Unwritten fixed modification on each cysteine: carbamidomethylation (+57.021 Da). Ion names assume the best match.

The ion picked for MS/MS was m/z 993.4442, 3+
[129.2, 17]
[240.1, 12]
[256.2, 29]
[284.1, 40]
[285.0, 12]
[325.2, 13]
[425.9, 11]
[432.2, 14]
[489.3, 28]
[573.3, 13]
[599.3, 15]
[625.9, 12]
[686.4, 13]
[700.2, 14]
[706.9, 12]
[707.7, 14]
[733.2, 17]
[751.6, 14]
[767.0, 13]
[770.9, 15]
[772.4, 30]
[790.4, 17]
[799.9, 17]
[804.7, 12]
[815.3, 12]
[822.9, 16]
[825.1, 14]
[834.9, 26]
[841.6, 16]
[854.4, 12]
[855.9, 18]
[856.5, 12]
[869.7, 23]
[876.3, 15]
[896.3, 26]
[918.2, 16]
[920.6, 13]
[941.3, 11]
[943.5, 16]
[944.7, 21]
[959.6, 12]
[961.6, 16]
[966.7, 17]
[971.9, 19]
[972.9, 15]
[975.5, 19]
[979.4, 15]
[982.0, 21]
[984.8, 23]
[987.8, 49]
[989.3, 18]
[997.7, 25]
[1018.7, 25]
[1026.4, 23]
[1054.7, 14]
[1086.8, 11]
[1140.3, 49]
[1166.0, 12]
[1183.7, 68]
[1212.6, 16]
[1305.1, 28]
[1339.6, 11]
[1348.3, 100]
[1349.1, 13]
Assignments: y6 = 432.2; y7 +G = 489.3; y9 +PW = 772.4; y12 +GGG = 943.5; y22++ = 855.9; y24++ +PW = 997.7; y25++ +G = 1026.4; y26++ +G = 1054.7; y29++ +GGG = 1140.3; y30++ +S = 1183.7; y33++ +SNQ = 1348.3; b2 +PW = 284.1; b6 = 700.2; b23++ = 1018.7; b9-NH3 = 854.4; a2 = 256.2; prec-H2O+++ = 987.8
What it could be:
- PWSNQSGGGGGPWGRPGGGGGGN(+0.98)GGGPWGGGGGGK (confidence 40%)
- another sequence or form (confidence 60%)

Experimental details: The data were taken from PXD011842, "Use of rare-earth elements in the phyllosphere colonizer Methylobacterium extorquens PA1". The sample analysed here came from Methylorubrum extorquens PA1. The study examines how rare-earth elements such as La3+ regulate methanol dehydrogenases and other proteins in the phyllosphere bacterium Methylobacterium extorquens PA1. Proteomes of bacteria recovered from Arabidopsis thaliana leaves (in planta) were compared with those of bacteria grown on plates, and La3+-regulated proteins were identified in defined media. The sample: strain: PA1; material: bacterial cells. Protease for the digest: trypsin. Acquisition details: instrument Orbitrap Fusion, fragmentation HCD. Fragment masses are of low resolution, good to about 0.5 m/z.